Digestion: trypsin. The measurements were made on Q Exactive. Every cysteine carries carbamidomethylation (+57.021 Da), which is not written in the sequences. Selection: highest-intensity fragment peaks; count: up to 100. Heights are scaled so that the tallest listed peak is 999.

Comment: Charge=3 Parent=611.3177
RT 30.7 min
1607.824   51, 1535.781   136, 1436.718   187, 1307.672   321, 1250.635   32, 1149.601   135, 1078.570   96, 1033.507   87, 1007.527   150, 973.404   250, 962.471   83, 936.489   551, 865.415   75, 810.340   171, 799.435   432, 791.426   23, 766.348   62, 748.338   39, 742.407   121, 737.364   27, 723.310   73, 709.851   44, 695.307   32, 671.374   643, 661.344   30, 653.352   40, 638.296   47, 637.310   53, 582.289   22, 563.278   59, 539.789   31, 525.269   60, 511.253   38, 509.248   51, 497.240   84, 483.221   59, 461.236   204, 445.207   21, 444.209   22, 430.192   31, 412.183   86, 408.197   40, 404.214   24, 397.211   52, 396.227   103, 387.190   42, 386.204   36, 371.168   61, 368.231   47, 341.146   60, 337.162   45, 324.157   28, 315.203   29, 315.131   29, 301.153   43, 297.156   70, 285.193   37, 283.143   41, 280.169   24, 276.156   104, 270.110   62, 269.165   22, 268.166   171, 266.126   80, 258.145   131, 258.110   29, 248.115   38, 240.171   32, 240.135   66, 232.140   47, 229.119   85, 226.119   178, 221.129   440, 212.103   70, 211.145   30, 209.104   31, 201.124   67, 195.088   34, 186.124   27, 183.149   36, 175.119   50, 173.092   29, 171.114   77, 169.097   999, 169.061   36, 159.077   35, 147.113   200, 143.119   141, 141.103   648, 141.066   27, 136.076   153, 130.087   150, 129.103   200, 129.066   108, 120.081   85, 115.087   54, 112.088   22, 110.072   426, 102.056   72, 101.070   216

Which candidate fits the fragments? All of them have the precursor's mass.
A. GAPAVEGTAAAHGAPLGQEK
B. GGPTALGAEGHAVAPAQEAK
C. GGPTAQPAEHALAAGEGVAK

Candidate A. Matched b and y ions by option: 22 for A, 4 for B and 3 for C.

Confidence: 99%
Peak assignments: 147.113 y1, 276.156 y2, 404.214 y3, 461.236 y4, 671.374 y6, 742.407 y7, 799.435 y8, 936.489 y9, 1007.527 y10, 1078.570 y11, 539.789 y11++, 1149.601 y12, 1307.672 y14, 1436.718 y15, 1535.781 y16, 129.066 b2, 226.119 b3, 297.156 b4, 396.227 b5, 525.269 b6, 582.289 b7, 1033.507 b12, 129.103 y1-H2O, 130.087 y1-NH3, 258.145 y2-H2O, 386.204 y3-H2O, 387.190 y3-NH3, 444.209 y4-NH3, 709.851 y15-H2O++, 101.070 a2, 368.231 a5, 141.066 int(GT-H2O), 141.103 int(AP-CO), 143.119 int(AV-CO), 159.077 int(GT), 169.097 int(AP), 171.114 int(AV), 173.092 int(TA), 183.149 int(PL-CO), 195.088 int(HG), 201.124 int(VE-CO), 209.104 int(AH), 211.145 int(PL), 229.119 int(VE), 240.135 int(APA), 258.110 int(QE), 266.126 int(AHG), 268.166 int(PAV), 301.153 int(GTAA), 315.131 int(GQE), 337.162 int(AAHG), 397.211 int(PAVE), 102.056 imm E, 110.072 imm H